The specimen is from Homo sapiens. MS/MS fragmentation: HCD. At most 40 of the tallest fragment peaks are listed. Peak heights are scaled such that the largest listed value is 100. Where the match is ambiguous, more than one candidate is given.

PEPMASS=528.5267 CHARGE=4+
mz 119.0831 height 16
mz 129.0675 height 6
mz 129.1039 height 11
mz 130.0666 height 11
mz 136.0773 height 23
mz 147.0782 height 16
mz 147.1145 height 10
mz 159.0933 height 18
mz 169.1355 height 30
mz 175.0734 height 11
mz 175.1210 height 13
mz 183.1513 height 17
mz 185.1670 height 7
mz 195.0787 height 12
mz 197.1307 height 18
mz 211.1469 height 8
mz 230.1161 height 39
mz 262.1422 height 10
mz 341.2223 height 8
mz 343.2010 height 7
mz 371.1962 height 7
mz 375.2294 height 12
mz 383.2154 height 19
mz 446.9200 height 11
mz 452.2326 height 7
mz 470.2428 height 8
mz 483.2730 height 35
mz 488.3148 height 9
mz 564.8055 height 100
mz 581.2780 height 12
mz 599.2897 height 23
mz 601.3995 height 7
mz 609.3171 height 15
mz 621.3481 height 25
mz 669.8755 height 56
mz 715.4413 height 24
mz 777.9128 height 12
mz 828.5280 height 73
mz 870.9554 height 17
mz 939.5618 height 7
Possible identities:
  SSPVWSEPLYSLRPEHAR (very high)
Mods: none
Precursor mass error: +8.6 ppm
Taxon: Homo sapiens
Residues whose order the peaks leave open: P3-V4, S6-E7, S11-R13, P14-E15, H16-A17
Fragment ions: 564.81 [y9 2+], 669.88 [y11 2+], 483.27 [y8 2+], 169.14 [internal-PV-CO], 621.35 [y10 2+], 599.29 [internal-PVWSE], 136.08 [imm. Y], 383.22 [y3], 159.09 [imm. W], 197.13 [internal-PV], 183.15 [internal-PL-CO], 870.96 [y14 2+], 147.08 [a2], 609.32 [y5], 175.12 [y1], 777.91 [y13 2+], 175.07 [b2], 446.92 [y11 3+], 211.15 [internal-PL], 470.24 [internal-SPVW], 343.20 [a4], 371.20 [b4]